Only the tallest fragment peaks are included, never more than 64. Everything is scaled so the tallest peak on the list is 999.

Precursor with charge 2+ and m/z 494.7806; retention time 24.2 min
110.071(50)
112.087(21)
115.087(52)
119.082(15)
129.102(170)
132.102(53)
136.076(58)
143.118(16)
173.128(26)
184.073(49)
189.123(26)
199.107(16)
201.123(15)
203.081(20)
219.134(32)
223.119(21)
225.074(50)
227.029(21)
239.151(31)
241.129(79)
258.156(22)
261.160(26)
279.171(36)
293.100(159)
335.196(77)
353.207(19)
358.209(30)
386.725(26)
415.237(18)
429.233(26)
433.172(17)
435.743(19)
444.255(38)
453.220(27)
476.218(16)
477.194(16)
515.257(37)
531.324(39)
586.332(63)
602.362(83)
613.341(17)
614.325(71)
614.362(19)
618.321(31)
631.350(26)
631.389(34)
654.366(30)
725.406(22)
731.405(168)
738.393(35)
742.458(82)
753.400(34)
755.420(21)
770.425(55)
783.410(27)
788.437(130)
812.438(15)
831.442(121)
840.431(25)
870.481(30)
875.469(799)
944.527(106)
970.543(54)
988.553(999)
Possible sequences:
1. TREAGVRSL - 99%
Modified residues: none
Calculated monoisotopic mass: 987.5461 Da
Error: +0.5 ppm
Explained intensity: 42%
Source protein: Lon protease homolog 2, peroxisomal (LONP2, Q86WA8)
Protein positions: 556-564
Protein's organism: Homo sapiens
Observed mass: 987.547 Da
Fragment matches: y1 (132.102) | y2 (219.134) | y5 (531.324) | y6 (602.362) | y7 (731.405) | y8^2 (444.255) | b2 (258.156) | b5 (515.257) | b6 (614.325) | b7 (770.425) | b8^2 (429.233) | y2-18 (201.123) | y3-17 (358.209) | y8-17 (870.481) | y8-17^2 (435.743) | b2-17 (241.129) | b7-17 (753.400) | b8-17 (840.431) | a6 (586.332) | precursor (988.553) | imm. R-17 (112.087)

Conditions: Material from Homo sapiens was analysed. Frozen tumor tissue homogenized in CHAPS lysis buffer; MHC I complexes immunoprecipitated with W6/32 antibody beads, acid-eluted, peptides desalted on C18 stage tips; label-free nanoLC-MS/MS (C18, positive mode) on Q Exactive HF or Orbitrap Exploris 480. Sample details: material: lung tumor tissue; clinical group: non-small cell lung carcinoma; extract: MHC class I immunoprecipitation (W6/32), eluted peptides. Digestion protocol: none (no protease).